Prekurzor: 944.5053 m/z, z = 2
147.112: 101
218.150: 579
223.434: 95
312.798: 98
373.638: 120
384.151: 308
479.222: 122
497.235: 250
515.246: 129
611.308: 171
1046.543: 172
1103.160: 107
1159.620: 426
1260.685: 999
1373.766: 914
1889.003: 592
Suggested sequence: EGNTLLTLNQEKITDAK (0.90)
Modified residues: none | Explained intensity: 78% | Backbone bonds with an ion: 6 of 16 | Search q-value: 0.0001 | Source protein: HNH endonuclease 5 domain-containing protein (NVIE_028910, A0A060HVU0) | Residues: 114-130
Peak identities: 147.112 (y_1 +K) | 218.150 (y_2 +A) | 1046.543 (y_9) | 1159.620 (y_10 +L) | 1260.685 (y_11 +T) | 1373.766 (y_12 +L) | 515.246 (b_5) | 384.151 (b_4-H2O) | 497.235 (b_5-H2O) | 611.308 (b_6-NH3)

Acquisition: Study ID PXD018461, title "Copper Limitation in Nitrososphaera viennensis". Organism(s): Nitrososphaera viennensis EN76. Conditions of this sample: strain: EN76; material: cells; treatment: copper limitation (TETA chelator); time: 13 days; extract: TRIzol protein extract. Protease used: trypsin. The peptides were measured on Q Exactive Plus. These are deconvoluted peaks, so an ion of higher charge, the precursor included, can appear at its 1+ m/z.